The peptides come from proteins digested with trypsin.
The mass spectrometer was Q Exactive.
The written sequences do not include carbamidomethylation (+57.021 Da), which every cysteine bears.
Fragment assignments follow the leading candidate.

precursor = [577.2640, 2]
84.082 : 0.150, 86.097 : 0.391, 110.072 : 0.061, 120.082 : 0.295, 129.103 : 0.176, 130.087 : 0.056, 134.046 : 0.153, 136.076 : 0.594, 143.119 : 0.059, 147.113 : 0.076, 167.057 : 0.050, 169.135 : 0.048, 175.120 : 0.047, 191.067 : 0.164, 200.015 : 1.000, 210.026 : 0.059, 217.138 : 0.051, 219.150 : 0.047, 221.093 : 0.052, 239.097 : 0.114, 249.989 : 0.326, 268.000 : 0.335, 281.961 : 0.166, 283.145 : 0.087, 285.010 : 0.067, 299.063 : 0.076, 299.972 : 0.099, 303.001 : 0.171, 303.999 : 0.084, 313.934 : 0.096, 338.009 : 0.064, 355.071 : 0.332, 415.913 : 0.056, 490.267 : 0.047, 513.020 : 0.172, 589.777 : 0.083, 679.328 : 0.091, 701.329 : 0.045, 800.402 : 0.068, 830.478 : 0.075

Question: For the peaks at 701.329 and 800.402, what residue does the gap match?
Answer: The difference is 99.073, which corresponds to valine (V), residue mass 99.068.

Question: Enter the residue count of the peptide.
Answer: The peptide has 9 residues.

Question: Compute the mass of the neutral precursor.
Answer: 1152.513 Da, from (m/z − 1.00728) × 2.

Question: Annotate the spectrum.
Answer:
y1: 134.05
y2: 191.07
b5: 701.33
b6: 800.40
a2: 283.15
int KFDV: 490.27
K-NH3 immonium: 84.08
F immonium: 120.08
Y immonium: 136.08

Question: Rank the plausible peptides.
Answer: YFKFDVYGD, 98%

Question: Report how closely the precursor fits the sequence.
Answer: Theoretical m/z 577.2637; mass error +0.6 ppm.

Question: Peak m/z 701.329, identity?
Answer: The m/z 701.329 peak is b5, meaning the first 5 residues (YFKFD), charge 1+.

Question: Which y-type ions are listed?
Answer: y1 and y2.

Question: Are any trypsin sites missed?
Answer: After K3; 1 in total.